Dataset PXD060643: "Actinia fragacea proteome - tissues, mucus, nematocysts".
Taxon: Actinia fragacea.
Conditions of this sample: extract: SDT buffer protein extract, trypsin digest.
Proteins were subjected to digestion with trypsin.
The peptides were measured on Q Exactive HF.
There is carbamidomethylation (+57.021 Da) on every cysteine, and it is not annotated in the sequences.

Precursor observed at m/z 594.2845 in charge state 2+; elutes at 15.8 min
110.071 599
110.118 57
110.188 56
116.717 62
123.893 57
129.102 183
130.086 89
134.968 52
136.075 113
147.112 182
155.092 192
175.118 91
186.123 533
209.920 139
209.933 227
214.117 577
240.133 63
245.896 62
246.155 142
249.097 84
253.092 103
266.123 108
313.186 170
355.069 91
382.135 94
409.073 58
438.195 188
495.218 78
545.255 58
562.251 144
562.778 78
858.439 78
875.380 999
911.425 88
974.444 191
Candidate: NVVPTDSNDAR 99%
Modifications: none
Mass error: -2.8 ppm
Bond coverage: 5 of 10
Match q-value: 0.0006
From protein: Uncharacterized protein LOC116306956 (LOC116306956, A0A6P8J6W2)
Stretches of unproven order: N1-V2, P4-D6, S7-D9
Labelled peaks:
175.12	y1
186.12	a2
214.12	b2
246.16	y2
313.19	b3
438.20	y8²⁺
562.25	y5
875.38	y8
974.44	y9